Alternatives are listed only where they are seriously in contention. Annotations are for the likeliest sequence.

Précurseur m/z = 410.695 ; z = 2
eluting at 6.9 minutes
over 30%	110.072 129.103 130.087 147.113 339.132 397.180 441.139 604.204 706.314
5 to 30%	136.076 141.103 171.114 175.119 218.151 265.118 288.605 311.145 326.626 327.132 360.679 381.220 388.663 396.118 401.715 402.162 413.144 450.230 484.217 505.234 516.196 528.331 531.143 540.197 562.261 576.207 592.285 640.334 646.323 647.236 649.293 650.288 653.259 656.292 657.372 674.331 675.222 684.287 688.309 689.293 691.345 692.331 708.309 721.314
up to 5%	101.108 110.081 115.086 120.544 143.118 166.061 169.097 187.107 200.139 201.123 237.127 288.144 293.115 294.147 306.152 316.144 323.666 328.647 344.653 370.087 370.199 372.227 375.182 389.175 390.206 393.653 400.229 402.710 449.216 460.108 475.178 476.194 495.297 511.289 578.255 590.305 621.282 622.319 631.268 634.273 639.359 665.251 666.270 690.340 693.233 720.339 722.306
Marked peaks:
ion	m/z
y1 +R	175.12
y4 +GSA	390.21
y5 +D	505.23
y6 +E	634.27
y7 +S	721.31
b2 +VS	187.11
b3 +E	316.14
b2-H2O	169.10
Potential peptides: {"VSEDGSAR": "90%"}
PTMs: none; Elemental formula: C31H53N11O15; Theoretical neutral mass: 819.3723 Da; Backbone bonds with an ion: 5 of 7; Species: Nitratidesulfovibrio vulgaris; Neutral mass: 819.375 Da; Stretches of unproven order: G5-A7

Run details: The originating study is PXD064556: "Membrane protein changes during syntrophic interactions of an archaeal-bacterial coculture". Organisms in this study: Nitratidesulfovibrio vulgaris str. Hildenborough and Methanococcus maripaludis S2. Conditions of this sample: material: whole cells; medium: CCMA medium, anaerobic, 37 °C; time: stationary phase. Proteolysis: trypsin. Instrument used: Orbitrap Exploris 480. Fragmentation used: HCD.